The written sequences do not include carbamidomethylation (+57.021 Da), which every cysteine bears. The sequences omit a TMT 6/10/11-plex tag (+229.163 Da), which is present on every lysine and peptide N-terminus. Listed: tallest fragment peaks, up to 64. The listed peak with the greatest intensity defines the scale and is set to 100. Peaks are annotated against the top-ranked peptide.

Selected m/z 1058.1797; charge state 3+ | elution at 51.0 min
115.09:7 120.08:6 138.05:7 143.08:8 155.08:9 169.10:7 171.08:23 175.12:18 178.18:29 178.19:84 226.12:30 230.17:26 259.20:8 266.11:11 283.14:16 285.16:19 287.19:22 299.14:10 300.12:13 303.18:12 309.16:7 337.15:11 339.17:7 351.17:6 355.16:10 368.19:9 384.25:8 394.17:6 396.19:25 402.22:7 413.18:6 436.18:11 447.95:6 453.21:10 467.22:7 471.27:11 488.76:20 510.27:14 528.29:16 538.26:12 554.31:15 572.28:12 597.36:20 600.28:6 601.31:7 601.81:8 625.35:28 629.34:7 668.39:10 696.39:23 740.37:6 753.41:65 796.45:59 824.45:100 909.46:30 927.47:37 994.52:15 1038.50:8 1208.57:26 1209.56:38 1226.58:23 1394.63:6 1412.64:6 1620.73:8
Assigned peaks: 175.12 y1, 303.18 y3, 471.27 y5, 528.29 y6, 629.34 y7, 927.47 y10, 1226.58 y13, 1412.64 y15, 287.19 b1, 384.25 b2, 554.31 b4, 625.35 b5, 696.39 b6, 753.41 b7, 824.45 b8, 740.37 y8-NH3, 909.46 y10-H2O, 1038.50 y11-H2O, 1208.57 y13-H2O, 1394.63 y15-H2O, 1620.73 y18-NH3, 259.20 a1, 597.36 a5, 668.39 a6, 796.45 a8, 115.09 int AA-CO, 143.08 int AA, 155.08 int PG, 169.10 int AP, 171.08 int P[Oxidation]G, 226.12 int PQ, 283.14 int GPQ, 299.14 int P[Oxidation]GQ, 300.12 int GEP[Oxidation], 339.17 int PP[Oxidation]GA, 355.16 int PAGE, 467.22 int PP[Oxidation]GAAG, 120.08 Imm-F, 230.17 cleaved tag, 1209.56 y13-H2O iso1
ID: GPP[Oxidation]GAAGAPGPQGFQGPAGEP[Oxidation]GEP[Oxidation]GQTGPAGAR (0.40)
Measured neutral mass: 3171.517 Da

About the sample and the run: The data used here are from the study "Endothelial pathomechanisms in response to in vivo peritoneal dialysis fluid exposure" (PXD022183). The sample is from Homo sapiens. Digestion: trypsin. How were the spectra acquired? On Q Exactive, using HCD.